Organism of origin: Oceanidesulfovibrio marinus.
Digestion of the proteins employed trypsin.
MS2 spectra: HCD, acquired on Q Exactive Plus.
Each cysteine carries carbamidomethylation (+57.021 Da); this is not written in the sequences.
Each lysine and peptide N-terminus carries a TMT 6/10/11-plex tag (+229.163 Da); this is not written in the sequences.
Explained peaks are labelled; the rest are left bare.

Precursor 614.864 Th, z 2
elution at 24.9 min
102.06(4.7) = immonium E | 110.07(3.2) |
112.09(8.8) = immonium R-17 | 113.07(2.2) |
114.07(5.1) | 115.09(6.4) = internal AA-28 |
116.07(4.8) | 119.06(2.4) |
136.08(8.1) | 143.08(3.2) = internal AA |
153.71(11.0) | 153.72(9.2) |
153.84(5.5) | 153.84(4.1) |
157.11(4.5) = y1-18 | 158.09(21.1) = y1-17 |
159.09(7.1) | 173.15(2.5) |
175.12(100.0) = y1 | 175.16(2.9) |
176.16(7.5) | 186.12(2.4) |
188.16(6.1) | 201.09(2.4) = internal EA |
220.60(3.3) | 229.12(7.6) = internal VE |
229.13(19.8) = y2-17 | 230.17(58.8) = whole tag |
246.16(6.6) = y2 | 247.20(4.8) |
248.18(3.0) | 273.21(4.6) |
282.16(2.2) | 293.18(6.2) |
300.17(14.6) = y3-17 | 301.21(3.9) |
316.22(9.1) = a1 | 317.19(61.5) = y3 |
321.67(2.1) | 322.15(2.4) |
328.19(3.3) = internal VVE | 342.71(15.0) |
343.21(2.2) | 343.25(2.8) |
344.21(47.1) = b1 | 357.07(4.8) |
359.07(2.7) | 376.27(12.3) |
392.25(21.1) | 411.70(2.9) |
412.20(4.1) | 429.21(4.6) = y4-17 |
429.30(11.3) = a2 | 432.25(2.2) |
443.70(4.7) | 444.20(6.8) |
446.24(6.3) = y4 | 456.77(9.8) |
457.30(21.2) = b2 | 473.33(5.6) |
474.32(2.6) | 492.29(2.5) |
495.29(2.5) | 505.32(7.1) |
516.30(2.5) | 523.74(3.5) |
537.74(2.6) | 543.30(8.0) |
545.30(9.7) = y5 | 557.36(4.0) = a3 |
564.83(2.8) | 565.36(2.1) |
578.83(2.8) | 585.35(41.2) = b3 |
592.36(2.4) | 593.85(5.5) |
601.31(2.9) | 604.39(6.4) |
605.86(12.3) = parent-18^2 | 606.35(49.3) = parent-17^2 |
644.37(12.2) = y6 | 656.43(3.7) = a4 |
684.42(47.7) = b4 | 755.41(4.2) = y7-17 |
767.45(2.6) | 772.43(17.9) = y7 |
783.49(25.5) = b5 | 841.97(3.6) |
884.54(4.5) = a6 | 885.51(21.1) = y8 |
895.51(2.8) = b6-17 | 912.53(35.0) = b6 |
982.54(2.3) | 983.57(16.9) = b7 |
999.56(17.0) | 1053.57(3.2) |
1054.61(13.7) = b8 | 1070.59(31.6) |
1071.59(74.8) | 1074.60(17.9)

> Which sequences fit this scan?
  NLQVVEAAR [high, 99%]

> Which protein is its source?
Xanthine dehydrogenase family protein molybdopterin-binding subunit (E8L03_01730, A0ABX6NAW0), residues 463 to 471; the same sequence is also encoded elsewhere (other genes: 1).

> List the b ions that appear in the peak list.
b1, b2, b3, b4, b5, b6, b7 and b8.

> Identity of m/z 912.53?
The peak at m/z 912.53 is the ion b6, which here means the first 6 residues (NLQVVE), charge 1+.

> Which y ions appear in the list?
y1, y2, y3, y4, y5, y6, y7 and y8.